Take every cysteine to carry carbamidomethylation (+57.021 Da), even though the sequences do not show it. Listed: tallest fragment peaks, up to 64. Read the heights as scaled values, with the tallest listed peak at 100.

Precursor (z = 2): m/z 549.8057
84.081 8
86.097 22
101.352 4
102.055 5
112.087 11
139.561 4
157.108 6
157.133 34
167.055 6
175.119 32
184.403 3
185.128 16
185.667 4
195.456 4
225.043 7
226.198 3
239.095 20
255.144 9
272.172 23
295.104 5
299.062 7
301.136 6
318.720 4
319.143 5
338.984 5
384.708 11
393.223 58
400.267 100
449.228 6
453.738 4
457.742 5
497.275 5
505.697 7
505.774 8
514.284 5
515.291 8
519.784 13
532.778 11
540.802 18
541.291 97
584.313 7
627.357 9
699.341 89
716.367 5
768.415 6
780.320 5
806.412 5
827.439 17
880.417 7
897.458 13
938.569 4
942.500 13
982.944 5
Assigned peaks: y3+ (400.267); prec-NH3++ (541.291); b6+ (699.341); y6++ (393.223); a2+ (157.133); y1+ (175.119); y2+ (272.172); L/I immonium (86.097); prec-H2O++ (540.802); b7+ (827.439); b2+ (185.128); y7-NH3+ (897.458); y6-NH3++ (384.708); R-NH3 immonium (112.087); y2-NH3+ (255.144); y8-NH3++ (505.774); y4+ (515.291); K-NH3 immonium (84.081); b5+ (584.313); y1-H2O+ (157.108); y6-NH3+ (768.415); y7-NH3++ (449.228); y8++ (514.284); y7++ (457.742); E immonium (102.055); b8-H2O++ (453.738)
Best hit: ALENRDKPR
Conf.: very strong
Alternatives: none
Mods: none
Molecular formula: C45H79N17O15
Mass error: +2.4 ppm
Intensity explained: 78%
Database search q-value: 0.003
Precursor neutral mass: 1097.597 Da
Residues the ladder does not order: N4-R5

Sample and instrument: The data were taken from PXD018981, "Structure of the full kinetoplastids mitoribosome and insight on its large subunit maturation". The study's record names Leishmania tarentolae and Trypanosoma cruzi cruzi. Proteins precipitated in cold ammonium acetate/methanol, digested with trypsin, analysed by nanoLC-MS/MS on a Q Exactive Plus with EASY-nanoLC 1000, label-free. The peptides result from digestion with trypsin.